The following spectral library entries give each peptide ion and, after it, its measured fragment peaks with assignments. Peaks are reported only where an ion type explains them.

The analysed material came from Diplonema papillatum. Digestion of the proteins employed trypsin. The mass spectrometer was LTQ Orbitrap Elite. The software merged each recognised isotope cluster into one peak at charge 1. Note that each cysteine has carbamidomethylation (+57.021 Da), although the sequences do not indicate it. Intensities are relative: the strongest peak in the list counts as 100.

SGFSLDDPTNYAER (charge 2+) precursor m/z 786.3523
120.082 : 17.8 <immonium F>;
145.062 : 2.3 <b2>;
173.130 : 6.4 <int SL-CO>;
175.120 : 4.3 <y1>;
201.125 : 4.4 <int SL>;
207.114 : 1.8 <int FS-CO>;
217.099 : 1.7 <int FS-H2O>;
235.111 : 3.6 <int FS>;
274.120 : 1.9 <b3-H2O>;
292.131 : 19.6 <b3>;
304.163 : 4.0 <y2>;
316.151 : 2.0 <int SLD>;
344.148 : 2.1 <int LDD>;
351.169 : 4.4 <a4>;
361.153 : 16.5 <b4-H2O>;
375.200 : 10.2 <y3>;
379.164 : 20.4 <b4>;
425.707 : 3.8 <y7(2+)>;
431.180 : 7.3 <int SLDD>;
463.221 : 3.0 <int FSLD>;
464.256 : 7.7 <a5>;
474.239 : 12.5 <b5-H2O>;
492.251 : 6.8 <b5>;
538.267 : 7.3 <y4>;
589.264 : 3.6 <b6-H2O>;
597.277 : 3.1 <y10(2+)>;
607.277 : 9.7 <b6>;
640.791 : 8.4 <y11(2+)>;
652.310 : 5.7 <y5>;
704.296 : 3.7 <b7-H2O>;
722.304 : 11.3 <b7>;
753.364 : 4.9 <y6>;
777.343 : 9.1 <precursor-H2O(2+)>;
832.396 : 2.2 <y7-H2O>;
850.411 : 81.0 <y7>;
920.396 : 1.7 <b9>;
965.437 : 44.8 <y8>;
1034.441 : 1.7 <b10>;
1063.431 : 1.8 <y9-NH3>;
1080.466 : 100.0 <y9>;
1193.551 : 35.5 <y10>;
1197.526 : 2.0 <b11>;
1262.570 : 3.3 <y11-H2O>;
1280.587 : 40.6 <y11>;
1427.655 : 10.4 <y12>
Reliability: 99%